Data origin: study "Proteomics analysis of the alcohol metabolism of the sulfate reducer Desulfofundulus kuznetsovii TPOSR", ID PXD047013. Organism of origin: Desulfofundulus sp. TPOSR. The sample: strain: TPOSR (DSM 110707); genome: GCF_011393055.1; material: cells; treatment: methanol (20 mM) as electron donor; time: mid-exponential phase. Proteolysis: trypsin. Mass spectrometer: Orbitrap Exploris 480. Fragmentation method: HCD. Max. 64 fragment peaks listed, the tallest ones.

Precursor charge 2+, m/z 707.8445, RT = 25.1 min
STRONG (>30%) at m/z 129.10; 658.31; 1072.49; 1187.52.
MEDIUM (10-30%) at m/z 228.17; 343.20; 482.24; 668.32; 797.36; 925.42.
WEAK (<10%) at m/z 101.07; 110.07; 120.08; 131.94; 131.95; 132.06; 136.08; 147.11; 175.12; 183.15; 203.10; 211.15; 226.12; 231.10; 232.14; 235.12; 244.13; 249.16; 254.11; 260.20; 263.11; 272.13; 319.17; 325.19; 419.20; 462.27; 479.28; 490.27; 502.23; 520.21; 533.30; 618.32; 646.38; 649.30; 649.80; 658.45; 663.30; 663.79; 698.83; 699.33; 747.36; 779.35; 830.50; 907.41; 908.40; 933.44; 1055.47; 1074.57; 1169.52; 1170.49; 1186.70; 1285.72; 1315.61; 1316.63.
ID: VKDFQEWYN(+0.98)GK
Chance of being right: 75%
Next best: something unlisted, 25%
Measured neutral mass: 1413.674 Da
Ions assigned: 101.07 [imm Q], 120.08 [imm F], 129.10 [y1-H2O], 136.08 [imm Y], 147.11 [y1], 211.15 [b2-NH3], 228.17 [b2], 244.13 [int KD], 263.11 [int DF], 325.19 [b3-H2O], 343.20 [b3], 462.27 [a4], 482.24 [y4], 490.27 [b4], 520.21 [int DFQE], 618.32 [b5], 649.30 [y10-H2O++], 649.80 [y10-NH3++], 658.31 [y10++], 668.32 [y5], 698.83 [prec-H2O++], 699.33 [prec-NH3++], 747.36 [b6], 779.35 [y6-H2O], 797.36 [y6], 907.41 [y7-H2O], 908.40 [y7-NH3], 925.42 [y7], 933.44 [b7], 1055.47 [y8-NH3], 1072.49 [y8], 1169.52 [y9-H2O], 1170.49 [y9-NH3], 1187.52 [y9], 1315.61 [y10]